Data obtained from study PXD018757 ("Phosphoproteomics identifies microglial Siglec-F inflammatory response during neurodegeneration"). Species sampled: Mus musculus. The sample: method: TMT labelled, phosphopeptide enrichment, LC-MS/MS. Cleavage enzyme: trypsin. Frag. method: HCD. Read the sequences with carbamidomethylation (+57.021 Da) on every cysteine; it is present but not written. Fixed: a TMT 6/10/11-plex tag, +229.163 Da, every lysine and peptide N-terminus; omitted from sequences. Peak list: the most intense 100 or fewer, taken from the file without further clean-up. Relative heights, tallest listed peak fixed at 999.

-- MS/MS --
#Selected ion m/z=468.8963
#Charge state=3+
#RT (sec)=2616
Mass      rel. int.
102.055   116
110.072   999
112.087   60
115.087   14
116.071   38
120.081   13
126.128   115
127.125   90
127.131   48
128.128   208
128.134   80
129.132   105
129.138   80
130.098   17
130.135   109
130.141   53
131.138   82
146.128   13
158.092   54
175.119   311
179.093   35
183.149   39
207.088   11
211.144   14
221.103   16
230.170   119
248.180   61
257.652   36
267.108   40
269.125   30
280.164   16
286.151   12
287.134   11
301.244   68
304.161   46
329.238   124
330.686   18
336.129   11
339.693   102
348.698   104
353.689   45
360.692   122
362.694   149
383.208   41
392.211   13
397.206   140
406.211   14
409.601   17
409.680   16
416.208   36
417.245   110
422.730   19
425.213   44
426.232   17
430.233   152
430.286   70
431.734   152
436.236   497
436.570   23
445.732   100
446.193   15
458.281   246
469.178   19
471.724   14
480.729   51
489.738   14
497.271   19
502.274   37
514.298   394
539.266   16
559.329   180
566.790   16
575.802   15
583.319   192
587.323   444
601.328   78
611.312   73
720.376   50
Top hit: VEEHS[Phospho]PLER, probability 99%
Mods: phosphorylation on S5 | Elemental formula: C54[13C]4H95N15[15N]O22P | Intensity explained: 83% | Precursor neutral mass: 1403.667 Da
Fragment matches: imm(E) = 102.055; imm(H) = 110.072; imm(R-NH3) = 112.087; tag reporter = 126.128; tag reporter = 127.125; tag reporter = 127.131; tag reporter = 128.128; tag reporter = 128.134; tag reporter = 129.132; tag reporter = 129.138; tag reporter = 130.135; tag reporter = 130.141; tag reporter = 131.138; y1-NH3+ = 158.092; y1+ = 175.119; int PL-CO = 183.149; int PL = 211.144; cleaved tag = 230.170; y4++ = 257.652; int EH = 267.108; y2-H2O+ = 286.151; y2-NH3+ = 287.134; a1+ = 301.244; y2+ = 304.161; b1+ = 329.238; b4-H2O++ = 353.689; y6-H3PO4++ = 360.692; b4++ = 362.694; b5-H3PO4++ = 397.206; y6++ = 409.680; y3+ = 417.245; y7-H3PO4++ = 425.213; a2+ = 430.286; precursor-H3PO4+++ = 436.236; precursor-H3PO4+++ M+1 = 436.570; b6-H3PO4++ = 445.732; b5++ = 446.193; b2+ = 458.281; y8-H3PO4++ = 489.738; y4-NH3+ = 497.271; b7-H3PO4++ = 502.274; y4+ = 514.298; a3+ = 559.329; b8-H3PO4++ = 566.790; y5-H3PO4+ = 583.319; b3+ = 587.323; y6-H3PO4+ = 720.376